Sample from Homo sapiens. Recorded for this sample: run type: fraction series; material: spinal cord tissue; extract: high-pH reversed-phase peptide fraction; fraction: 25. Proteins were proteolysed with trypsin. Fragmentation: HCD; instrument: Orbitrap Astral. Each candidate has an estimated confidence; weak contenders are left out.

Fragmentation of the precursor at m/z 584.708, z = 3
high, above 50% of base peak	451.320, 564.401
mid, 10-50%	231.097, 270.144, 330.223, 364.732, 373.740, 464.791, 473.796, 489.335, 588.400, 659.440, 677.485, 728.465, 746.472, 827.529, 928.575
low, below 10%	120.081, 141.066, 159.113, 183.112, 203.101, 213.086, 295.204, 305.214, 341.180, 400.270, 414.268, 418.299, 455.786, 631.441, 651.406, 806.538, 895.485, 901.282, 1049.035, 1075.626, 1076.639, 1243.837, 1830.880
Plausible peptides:
1) [+304.2071]-LAVASVTEILK[+304.2071]: 99%
Mods: a TMTpro tag on the N-terminus and a TMTpro tag on K11
Cleavages seen: 9 of 10
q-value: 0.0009
From protein: DnaJ homolog subfamily C member 13 (DNAJC13, O75165)
Residues: 1621-1631
Taxon: Homo sapiens
Neutral mass: 1751.102 Da
Order not shown by the fragments: V6-T7
Identified fragments: 203.10 (int(TE-CO)), 213.09 (int(TE-H2O)), 231.10 (int(TE)), 305.21 (cleaved tag), 418.30 (b1), 451.32 (y1), 489.34 (b2), 564.40 (y2), 588.40 (b3), 631.44 (a4), 659.44 (b4), 677.49 (y3), 728.47 (b5-H2O), 746.47 (b5), 806.54 (y4), 827.53 (b6-H2O), 928.58 (b7-H2O), 1075.63 (b8), 1076.64 (y7-NH3)